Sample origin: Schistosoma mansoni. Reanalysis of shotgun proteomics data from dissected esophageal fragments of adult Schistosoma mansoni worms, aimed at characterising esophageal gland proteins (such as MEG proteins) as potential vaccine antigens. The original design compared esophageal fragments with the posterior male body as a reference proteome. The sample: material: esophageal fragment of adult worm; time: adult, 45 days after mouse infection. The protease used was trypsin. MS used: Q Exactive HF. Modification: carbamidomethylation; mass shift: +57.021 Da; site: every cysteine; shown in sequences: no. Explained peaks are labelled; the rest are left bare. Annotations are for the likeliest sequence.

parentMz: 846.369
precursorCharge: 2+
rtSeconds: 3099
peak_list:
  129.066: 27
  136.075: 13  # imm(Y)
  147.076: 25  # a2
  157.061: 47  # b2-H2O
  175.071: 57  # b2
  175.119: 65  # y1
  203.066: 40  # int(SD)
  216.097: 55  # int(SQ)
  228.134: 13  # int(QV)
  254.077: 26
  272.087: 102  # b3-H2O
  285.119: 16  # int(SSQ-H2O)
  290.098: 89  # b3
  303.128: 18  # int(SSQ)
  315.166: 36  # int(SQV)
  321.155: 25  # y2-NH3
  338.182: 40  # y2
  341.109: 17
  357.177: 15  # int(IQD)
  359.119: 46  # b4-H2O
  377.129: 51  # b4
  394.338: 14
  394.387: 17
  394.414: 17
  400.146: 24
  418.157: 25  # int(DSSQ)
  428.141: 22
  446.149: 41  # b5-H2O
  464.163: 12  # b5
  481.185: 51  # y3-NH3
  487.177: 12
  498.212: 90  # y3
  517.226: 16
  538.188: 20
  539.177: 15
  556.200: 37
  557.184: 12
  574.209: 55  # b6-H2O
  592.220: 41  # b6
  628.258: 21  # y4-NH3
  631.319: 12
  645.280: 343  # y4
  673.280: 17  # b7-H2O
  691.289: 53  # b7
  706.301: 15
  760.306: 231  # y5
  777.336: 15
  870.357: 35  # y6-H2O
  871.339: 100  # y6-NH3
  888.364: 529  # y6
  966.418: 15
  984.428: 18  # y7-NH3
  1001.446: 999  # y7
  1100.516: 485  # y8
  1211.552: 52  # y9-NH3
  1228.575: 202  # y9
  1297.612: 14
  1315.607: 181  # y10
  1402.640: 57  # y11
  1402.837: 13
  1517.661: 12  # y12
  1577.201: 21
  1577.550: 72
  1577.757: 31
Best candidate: SSDSSQVIQDFCYR
Chance of being right: 99%
Modified residues: only the fixed ones
Elemental formula: C70H106N20O27S
Theoretical neutral mass: 1690.7257 Da
Matched intensity: 90%
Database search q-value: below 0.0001
Neutral mass: 1690.723 Da